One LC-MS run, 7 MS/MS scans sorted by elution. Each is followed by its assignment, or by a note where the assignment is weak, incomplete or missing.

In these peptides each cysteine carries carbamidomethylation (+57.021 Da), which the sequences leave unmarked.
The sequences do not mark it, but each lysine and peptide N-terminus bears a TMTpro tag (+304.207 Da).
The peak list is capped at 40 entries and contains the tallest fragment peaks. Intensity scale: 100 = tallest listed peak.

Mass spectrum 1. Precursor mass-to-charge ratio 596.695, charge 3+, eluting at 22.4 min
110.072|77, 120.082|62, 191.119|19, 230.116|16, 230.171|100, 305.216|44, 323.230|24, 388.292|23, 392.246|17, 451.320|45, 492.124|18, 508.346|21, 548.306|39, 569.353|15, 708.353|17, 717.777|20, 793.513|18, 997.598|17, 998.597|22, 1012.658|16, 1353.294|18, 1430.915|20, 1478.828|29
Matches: no peptide assigned

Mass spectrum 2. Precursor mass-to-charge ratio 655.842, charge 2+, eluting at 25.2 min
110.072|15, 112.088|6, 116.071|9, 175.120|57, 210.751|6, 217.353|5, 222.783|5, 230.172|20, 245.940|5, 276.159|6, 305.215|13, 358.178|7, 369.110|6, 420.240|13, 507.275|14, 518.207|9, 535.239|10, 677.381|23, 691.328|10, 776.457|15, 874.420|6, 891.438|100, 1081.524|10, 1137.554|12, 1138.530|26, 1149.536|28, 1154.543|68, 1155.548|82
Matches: {"DSIGVCAER": 0.90}
Molecular formula: C47[13C]7H92N14[15N]2O19S
Bond coverage: 6 of 8
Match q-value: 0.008
Order not fixed by the main ion series: C6-E8
Peak identities: y8 at 891.44, y1 at 175.12, b4 at 677.38, b5 at 776.46, b2 at 507.28, b1 at 420.24, tag ion at 305.22, y4 at 535.24, y6 at 691.33, y4-NH3 at 518.21, y3-NH3 at 358.18, R-NH3 immonium at 112.09, y8-NH3 at 874.42

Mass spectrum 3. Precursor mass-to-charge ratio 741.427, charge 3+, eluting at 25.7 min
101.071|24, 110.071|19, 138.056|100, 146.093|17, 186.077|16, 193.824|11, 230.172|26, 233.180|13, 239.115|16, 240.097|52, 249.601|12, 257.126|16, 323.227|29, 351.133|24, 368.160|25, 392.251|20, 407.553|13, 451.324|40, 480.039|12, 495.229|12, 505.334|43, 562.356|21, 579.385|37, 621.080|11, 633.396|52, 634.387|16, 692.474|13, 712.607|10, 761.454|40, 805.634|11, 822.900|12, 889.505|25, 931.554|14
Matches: {"SLQQQQQQQQLQK isolated at M+1": 0.90}
Molecular formula: C82[13C]14H163N25[15N]4O30
Bond coverage: 7 of 12
Order not fixed by the main ion series: none
Peak identities: b3 at 633.40, b2 at 505.33, b4 at 761.45, y1 at 451.32, y2 at 579.39, Q immonium at 101.07, y2-NH3 at 562.36, b1 at 392.25, y5-NH3 at 931.55, y3 at 692.47

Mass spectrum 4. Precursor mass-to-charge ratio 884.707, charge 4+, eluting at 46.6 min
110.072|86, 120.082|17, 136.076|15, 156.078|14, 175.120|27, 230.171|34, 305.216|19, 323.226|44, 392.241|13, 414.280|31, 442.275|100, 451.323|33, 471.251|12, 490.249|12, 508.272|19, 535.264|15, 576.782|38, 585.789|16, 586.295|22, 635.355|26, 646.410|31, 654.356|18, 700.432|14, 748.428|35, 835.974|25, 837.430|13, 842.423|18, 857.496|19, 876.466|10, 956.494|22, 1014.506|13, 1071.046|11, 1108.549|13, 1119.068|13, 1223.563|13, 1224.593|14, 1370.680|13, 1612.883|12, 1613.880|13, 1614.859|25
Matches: {"DLLHAPEEGSFIFQNGEIVDHSEESK": 0.40, "something unlisted": 0.60}
Peak identities: H immonium at 110.07, y1 at 451.32, b3 at 646.41, tag ion at 305.22, F immonium at 120.08, b12 at 1613.88, b22++ at 1370.68, b4++ at 392.24

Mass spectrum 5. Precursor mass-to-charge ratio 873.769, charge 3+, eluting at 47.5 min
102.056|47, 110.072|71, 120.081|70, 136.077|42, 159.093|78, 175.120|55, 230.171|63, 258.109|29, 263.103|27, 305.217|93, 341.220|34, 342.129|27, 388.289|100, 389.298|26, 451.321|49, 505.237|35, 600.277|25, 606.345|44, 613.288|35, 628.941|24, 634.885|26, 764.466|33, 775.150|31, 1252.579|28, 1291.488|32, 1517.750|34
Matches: none found

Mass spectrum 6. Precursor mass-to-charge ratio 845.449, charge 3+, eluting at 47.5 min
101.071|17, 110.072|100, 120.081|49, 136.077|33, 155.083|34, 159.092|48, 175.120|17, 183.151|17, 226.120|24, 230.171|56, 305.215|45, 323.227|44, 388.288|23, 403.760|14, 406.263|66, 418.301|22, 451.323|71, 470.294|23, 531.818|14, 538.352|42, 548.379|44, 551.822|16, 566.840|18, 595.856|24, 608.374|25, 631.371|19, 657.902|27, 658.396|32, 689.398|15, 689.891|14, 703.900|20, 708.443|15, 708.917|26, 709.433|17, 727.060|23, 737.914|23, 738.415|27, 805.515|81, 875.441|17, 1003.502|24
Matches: no peptide assigned

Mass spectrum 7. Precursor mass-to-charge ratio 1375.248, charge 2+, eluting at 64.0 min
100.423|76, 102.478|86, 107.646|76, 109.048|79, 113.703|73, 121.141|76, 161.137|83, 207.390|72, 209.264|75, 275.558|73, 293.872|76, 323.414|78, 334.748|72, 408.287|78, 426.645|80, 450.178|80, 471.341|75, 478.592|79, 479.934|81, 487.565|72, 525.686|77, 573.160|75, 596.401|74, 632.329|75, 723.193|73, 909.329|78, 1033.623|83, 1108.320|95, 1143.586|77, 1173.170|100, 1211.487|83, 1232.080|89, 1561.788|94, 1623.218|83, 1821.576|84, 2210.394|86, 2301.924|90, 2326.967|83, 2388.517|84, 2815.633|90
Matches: unidentified

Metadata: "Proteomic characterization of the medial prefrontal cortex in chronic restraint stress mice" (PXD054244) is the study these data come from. Derived from Mus musculus. Recorded for this sample: material: medial prefrontal cortex. Protein cleavage by trypsin. Measurements were performed with Orbitrap Fusion Lumos as the instrument.